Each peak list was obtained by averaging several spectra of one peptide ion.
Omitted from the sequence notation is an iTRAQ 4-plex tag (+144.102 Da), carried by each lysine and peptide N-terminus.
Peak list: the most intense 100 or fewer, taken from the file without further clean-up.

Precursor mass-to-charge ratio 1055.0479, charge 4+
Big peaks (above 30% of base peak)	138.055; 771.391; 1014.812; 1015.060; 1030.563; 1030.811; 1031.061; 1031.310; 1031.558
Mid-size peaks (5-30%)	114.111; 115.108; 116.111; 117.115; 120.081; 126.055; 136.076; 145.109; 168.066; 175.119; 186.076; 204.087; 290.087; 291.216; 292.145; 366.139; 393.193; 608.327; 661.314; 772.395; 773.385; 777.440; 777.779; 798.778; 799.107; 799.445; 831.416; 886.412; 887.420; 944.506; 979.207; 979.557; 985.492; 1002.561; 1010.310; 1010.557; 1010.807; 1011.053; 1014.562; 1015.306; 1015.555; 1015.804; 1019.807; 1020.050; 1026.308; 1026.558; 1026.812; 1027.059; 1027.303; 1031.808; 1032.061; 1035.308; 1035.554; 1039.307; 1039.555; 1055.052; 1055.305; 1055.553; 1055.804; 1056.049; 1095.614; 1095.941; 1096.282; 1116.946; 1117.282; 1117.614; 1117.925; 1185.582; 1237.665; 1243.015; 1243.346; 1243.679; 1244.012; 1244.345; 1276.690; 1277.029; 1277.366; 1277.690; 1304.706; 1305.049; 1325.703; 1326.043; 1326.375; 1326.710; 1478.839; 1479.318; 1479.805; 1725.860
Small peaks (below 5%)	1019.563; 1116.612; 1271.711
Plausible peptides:
  M[Oxidation]TPGNLGIVFGPTLLRPRPTDATVSLS[Phospho]SLVDYPHQAR - 40%
  M[Oxidation]TPGNLGIVFGPTLLRPRPTDATVS[Phospho]LSSLVDYPHQAR - 25%
  M[Oxidation]TPGNLGIVFGPTLLRPRPTDATVSLSS[Phospho]LVDYPHQAR - 10%
  M[Oxidation]TPGNLGIVFGPTLLRPRPTDAT[Phospho]VSLSSLVDYPHQAR - 5%
The peaks do not settle the modification site.
Fragment ions (best match):
114.111 tag reporter
115.108 tag reporter
116.111 tag reporter
117.115 tag reporter
120.081 immonium F
136.076 immonium Y
145.109 cleaved tag
175.119 y1
292.145 b1
393.193 b2
608.327 y5
661.314 b5
771.391 y6
772.395 y6 iso1
773.385 y6 iso2
798.778 b21 3+
799.107 b21 3+ iso1
799.445 b21 3+ iso2
831.416 b7
886.412 y7
887.420 y7 iso1
944.506 b8
985.492 y8
1026.558 b9-NH3
1030.563 precursor-H3PO4 4+
1030.811 precursor-H3PO4 4+ iso1
1031.061 precursor-H3PO4 4+ iso2
1031.310 precursor-H3PO4 4+ iso3
1055.052 precursor 4+
1055.305 precursor 4+ iso1
1055.553 precursor 4+ iso2
1055.804 precursor 4+ iso3

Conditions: Derived from Mus musculus. Fragmentation mode: HCD.